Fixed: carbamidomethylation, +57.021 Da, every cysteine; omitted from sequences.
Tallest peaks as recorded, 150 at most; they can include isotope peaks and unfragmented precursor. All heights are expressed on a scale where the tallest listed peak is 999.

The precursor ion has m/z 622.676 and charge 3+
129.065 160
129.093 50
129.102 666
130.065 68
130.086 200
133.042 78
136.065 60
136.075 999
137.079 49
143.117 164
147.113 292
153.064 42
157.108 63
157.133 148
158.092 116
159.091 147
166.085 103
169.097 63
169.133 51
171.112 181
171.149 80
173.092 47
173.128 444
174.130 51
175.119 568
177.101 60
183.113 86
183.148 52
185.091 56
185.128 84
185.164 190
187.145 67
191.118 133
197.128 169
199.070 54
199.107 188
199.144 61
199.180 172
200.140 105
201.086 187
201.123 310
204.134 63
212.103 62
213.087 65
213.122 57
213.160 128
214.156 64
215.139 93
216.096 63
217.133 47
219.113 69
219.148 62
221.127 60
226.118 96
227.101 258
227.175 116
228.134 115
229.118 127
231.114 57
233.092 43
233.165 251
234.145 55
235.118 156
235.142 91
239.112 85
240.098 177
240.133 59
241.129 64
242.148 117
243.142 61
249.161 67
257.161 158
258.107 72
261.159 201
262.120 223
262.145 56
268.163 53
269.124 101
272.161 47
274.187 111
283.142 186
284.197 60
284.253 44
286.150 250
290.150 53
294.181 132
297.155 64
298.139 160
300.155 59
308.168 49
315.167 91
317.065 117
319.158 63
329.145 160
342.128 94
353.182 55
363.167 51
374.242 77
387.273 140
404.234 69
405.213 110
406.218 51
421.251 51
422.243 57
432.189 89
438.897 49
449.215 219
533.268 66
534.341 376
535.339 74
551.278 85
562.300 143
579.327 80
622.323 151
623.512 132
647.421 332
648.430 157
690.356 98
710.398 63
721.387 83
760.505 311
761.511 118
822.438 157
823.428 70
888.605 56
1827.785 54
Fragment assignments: y1 +K (147.113) | y2 +F (294.181) | y3 +Q (422.243) | y4 +E (551.278) | y6 +VA (721.387) | y7 +T (822.438) | b2 +NK[Carbamyl] (286.150) | b3 +Y (449.215) | b4 +L (562.300) | b5 +Q (690.356) | y1-H2O (129.102) | y1-NH3 (130.086) | y3-NH3 (405.213) | y4-H2O (533.268) | b2-NH3 (269.124) | b3-NH3 (432.189) | internal TVA (272.161) | internal VAE (300.155) | internal AEQ (329.145) | imm. Y (136.075) | imm. Y isotope (137.079) | y3-NH3 isotope (406.218)
Best hit: NK[Carbamyl]YLQQLLTVAEQFK - 0.55; or [Carbamyl]-NKYLQQLLTVAEQFK - 0.35
Neutral mass: 1865.006 Da

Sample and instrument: Protein digestion was performed with trypsin. Fragmentation | HCD.